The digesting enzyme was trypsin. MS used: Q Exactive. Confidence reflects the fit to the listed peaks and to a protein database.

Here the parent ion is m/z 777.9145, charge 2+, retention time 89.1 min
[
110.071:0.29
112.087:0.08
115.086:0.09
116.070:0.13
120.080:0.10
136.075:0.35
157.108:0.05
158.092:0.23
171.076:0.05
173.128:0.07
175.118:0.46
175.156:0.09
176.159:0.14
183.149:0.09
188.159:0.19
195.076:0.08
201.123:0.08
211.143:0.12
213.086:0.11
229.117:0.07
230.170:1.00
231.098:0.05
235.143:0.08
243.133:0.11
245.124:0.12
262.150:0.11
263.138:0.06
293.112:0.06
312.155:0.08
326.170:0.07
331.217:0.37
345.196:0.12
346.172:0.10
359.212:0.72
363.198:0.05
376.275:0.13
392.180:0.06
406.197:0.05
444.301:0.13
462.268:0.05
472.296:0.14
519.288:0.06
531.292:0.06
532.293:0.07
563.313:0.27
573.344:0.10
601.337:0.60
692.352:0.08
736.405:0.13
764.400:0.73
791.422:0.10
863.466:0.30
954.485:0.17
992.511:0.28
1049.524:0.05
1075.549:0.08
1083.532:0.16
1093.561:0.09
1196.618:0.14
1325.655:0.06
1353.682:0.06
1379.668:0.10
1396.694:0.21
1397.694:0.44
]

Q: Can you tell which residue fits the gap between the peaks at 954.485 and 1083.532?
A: Subtraction gives 129.047, which matches the residue mass of glutamate (E) (129.043).

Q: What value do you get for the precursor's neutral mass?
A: 1553.814 Da, found by subtracting 1.00728 from the m/z and multiplying the difference by 2.

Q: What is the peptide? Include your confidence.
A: [TMT6plex]-EIEYVETVTSR
ID confidence: 0.99

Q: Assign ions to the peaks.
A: immonium R-NH3 at 112.087, immonium Y at 136.075, y1-H2O+ at 157.108, y1-NH3+ at 158.092, internal TV-CO at 173.128, y1+ at 175.118, internal TV at 201.123, internal ET-H2O at 213.086, internal VE at 229.117, tag ion at 230.170, internal ET at 231.098, internal YV-CO at 235.143, internal IE at 243.133, y2-NH3+ at 245.124, y2+ at 262.150, internal YV at 263.138, internal EY at 293.112, a1+ at 331.217, y3-NH3+ at 346.172, b1+ at 359.212, y3+ at 363.198, internal EYV at 392.180, internal IEY at 406.197, a2+ at 444.301, y4+ at 462.268, b2+ at 472.296, y5+ at 563.313, a3+ at 573.344, b3+ at 601.337, y6+ at 692.352, a4+ at 736.405, b4+ at 764.400, y7+ at 791.422, b5+ at 863.466, y8+ at 954.485, b6+ at 992.511, b7-H2O+ at 1075.549, y9+ at 1083.532, b7+ at 1093.561, y10+ at 1196.618